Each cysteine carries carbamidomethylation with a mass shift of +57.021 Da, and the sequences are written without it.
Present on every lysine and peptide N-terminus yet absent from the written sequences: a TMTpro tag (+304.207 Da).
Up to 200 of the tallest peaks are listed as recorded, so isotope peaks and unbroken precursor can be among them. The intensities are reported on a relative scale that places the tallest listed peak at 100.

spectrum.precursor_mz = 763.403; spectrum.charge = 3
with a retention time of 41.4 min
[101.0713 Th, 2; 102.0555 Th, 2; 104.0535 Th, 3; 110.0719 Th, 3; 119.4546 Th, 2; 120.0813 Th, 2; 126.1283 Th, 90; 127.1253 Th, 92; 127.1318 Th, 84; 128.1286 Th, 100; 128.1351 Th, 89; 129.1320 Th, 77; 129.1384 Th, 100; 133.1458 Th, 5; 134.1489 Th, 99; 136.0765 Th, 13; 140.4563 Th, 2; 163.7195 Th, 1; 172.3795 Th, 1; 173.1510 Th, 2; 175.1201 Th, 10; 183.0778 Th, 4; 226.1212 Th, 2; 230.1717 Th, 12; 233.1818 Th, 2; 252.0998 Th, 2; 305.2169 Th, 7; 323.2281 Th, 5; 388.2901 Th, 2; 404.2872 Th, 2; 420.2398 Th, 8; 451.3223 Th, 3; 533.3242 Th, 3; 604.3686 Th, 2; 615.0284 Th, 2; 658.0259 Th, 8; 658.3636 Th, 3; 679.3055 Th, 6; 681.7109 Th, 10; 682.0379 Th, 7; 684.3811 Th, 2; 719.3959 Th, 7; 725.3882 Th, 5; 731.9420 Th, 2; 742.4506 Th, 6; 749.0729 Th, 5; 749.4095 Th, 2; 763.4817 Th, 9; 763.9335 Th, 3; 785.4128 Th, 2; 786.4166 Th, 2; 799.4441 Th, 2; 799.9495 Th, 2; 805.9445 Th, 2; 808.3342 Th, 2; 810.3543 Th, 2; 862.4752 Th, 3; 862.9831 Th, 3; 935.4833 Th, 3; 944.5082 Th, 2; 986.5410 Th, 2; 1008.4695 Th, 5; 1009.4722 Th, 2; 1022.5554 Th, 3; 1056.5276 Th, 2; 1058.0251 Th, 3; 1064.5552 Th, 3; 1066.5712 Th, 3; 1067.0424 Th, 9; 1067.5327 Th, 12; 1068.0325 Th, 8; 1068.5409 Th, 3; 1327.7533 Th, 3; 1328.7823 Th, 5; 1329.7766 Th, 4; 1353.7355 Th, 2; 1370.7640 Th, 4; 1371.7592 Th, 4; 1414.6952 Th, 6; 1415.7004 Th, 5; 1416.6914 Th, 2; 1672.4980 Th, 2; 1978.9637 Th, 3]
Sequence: DLADKESLENMMQR
Confidence: 0.99
Other contenders: nothing close
Formula: C83[13C]14H164N22[15N]4O32S2
Monoisotopic mass: 2287.1797 Da
Share of listed intensity explained: 78%
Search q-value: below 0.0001
Source protein: Citron Rho-interacting kinase (Cit, P49025)
Position in protein: 776-789
Taxon: Mus musculus
Neutral mass: 2287.187 Da
Assignments:
| m/z | ion |
|---|---|
| 101.0713 | Q immonium |
| 102.0555 | E immonium |
| 104.0535 | M immonium |
| 126.1283 | tag reporter |
| 127.1253 | tag reporter |
| 127.1318 | tag reporter |
| 128.1286 | tag reporter |
| 128.1351 | tag reporter |
| 129.1320 | tag reporter |
| 129.1384 | tag reporter |
| 133.1458 | tag reporter |
| 134.1489 | tag reporter |
| 175.1201 | y1 |
| 305.2169 | intact tag |
| 420.2398 | b1 |
| 533.3242 | b2 |
| 604.3686 | b3 |
| 679.3055 | y5 |
| 684.3811 | b7^2+ |
| 719.3959 | b4 |
| 731.9420 | b8-H2O^2+ |
| 785.4128 | y10^2+ |
| 808.3342 | y6 |
| 862.4752 | b10^2+ |
| 862.9831 | b10^2+ iso1 |
| 1008.4695 | y8 |
| 1009.4722 | y8 iso1 |

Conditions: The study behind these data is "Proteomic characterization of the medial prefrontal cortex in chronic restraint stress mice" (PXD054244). This one is from Mus musculus. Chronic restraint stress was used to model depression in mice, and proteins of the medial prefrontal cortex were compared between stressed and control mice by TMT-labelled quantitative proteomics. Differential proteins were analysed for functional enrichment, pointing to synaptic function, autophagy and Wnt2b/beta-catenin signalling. Recorded for this sample: material: medial prefrontal cortex. Protease for the digest: trypsin. What were the spectra measured on? Orbitrap Fusion Lumos.